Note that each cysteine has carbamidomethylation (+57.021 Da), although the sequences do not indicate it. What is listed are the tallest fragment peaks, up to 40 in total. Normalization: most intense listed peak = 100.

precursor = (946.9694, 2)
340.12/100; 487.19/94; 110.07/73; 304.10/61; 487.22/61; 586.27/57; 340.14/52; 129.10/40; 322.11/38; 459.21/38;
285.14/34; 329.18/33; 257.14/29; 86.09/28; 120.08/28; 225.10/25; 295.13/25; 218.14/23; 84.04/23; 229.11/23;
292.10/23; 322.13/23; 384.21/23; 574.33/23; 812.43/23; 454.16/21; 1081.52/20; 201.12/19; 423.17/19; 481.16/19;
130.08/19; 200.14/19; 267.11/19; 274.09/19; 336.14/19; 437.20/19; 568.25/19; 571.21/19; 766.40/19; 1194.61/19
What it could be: {"DSHFVILAEDGNTFEAK": "highly likely, 90%"}
Modified residues: none
Elemental formula: C84H125N21O29
Monoisotopic mass: 1891.8952 Da
Matched intensity: 53%
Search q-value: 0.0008
Explained peaks: 110.07 [immonium H] | 130.08 [y1-NH3] | 201.12 [y2-NH3] | 225.10 [int SH] | 257.14 [int HF-CO] | 285.14 [int HF] | 322.11 [b3-H2O] | 329.18 [y3-H2O] | 340.12 [b3] | 384.21 [int HFV] | 459.21 [a4] | 487.19 [b4] | 568.25 [b5-H2O] | 586.27 [b5] | 766.40 [y7] | 812.43 [b7] | 1081.52 [y10] | 1194.61 [y11]

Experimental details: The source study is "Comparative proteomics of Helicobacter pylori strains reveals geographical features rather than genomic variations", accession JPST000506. Experimental condition: organism: Helicobacter pylori. The digesting enzyme was trypsin.